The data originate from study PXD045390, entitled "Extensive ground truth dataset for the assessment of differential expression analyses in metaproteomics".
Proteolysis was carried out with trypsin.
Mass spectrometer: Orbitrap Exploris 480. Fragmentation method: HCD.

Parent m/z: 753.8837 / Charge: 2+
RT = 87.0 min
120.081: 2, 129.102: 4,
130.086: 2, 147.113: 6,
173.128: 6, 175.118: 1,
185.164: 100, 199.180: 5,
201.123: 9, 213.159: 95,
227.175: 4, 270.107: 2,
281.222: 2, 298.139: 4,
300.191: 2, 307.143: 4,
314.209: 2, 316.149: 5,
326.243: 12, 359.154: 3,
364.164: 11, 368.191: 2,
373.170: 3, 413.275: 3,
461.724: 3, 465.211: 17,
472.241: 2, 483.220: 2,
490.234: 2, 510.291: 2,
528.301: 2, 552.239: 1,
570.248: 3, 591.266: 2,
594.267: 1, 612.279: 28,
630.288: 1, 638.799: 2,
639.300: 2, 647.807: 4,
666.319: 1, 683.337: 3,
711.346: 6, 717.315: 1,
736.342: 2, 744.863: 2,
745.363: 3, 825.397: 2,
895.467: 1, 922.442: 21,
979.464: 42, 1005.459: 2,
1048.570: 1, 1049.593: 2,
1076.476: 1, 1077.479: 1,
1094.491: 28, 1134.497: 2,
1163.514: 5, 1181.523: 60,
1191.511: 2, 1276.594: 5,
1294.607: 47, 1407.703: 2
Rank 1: VILSDGPNVFTGC(+57.02)K (very strong)
Modifications: carbamidomethylation on C13; Formula: C66H107N17O21S; Error: -1.3 ppm; Measured neutral mass: 1505.753 Da
Marked peaks:
- a2, 185.164
- b2, 213.159
- y11, 1181.523
- y12, 1294.607
- y9, 979.464
- y5, 612.279
- y10, 1094.491
- y8, 922.442
- y4, 465.211
- b3, 326.243
- y3, 364.164
- int(LS), 201.123
- int(LS-CO), 173.128
- y1, 147.113
- y6, 711.346
- int(IL-CO), 199.180
- y11-H2O, 1163.514
- y12-H2O, 1276.594
- int(LSD), 316.149
- y12^2, 647.807
- int(IL), 227.175
- y2, 307.143
- y1-H2O, 129.102
- int(LSD-H2O), 298.139
- b4, 413.275
- y8^2, 461.724
- int(LSDG), 373.170
- precursor-NH3^2, 745.363
- y7, 825.397
- y11^2, 591.266
- b5, 528.301
- y12-NH3^2, 639.300
- y12-H2O^2, 638.799
- F immonium, 120.081
- y1-NH3, 130.086
- int(GPNV), 368.191
- y9^2, 490.234
- b5-H2O, 510.291
- int(DGP), 270.107
- int(ILS), 314.209
- y10-H2O+i, 1077.479
- y10-H2O, 1076.476
- y5-H2O, 594.267